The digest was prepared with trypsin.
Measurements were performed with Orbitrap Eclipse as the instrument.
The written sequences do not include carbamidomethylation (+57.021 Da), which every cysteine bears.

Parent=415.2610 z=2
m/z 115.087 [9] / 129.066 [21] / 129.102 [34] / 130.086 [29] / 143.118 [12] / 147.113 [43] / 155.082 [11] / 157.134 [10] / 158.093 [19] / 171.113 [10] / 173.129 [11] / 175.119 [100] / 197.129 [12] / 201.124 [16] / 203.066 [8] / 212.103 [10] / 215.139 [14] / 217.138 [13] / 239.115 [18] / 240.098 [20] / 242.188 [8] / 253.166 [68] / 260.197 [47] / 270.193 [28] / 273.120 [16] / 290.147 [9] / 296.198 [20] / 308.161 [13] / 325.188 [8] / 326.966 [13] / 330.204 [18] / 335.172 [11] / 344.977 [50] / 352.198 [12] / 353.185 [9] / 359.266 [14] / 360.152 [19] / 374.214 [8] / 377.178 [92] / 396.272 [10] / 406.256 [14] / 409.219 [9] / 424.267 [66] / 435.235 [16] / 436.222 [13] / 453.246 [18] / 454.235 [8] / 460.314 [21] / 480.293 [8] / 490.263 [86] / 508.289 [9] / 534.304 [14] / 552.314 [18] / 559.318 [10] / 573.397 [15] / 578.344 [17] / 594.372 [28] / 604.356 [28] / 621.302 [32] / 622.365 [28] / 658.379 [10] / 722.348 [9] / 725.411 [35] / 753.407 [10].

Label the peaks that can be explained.
129.102 = y1-H2O | 130.086 = y1-NH3 | 147.113 = y1 | 239.115 = b2-H2O | 240.098 = b2-NH3 | 242.188 = y2-H2O | 260.197 = y2 | 352.198 = b3-H2O | 353.185 = b3-NH3 | 359.266 = y3 | 406.256 = p-H2O++ | 453.246 = b4-H2O | 454.235 = b4-NH3 | 460.314 = y4 | 552.314 = b5-H2O | 573.397 = y5

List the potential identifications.
QQLTVLK (prob. 99%)
Further peaks fit a co-eluting peptide: LRPGPTMISDR (3+, m/z 414.89): 175.119 = y1 | 270.193 = b2 | 290.147 = y2 | 377.178 = y3 | 424.267 = b4 | 490.263 = y4 | 621.302 = y5 | 622.365 = b6 | 722.348 = y6 | 753.407 = b7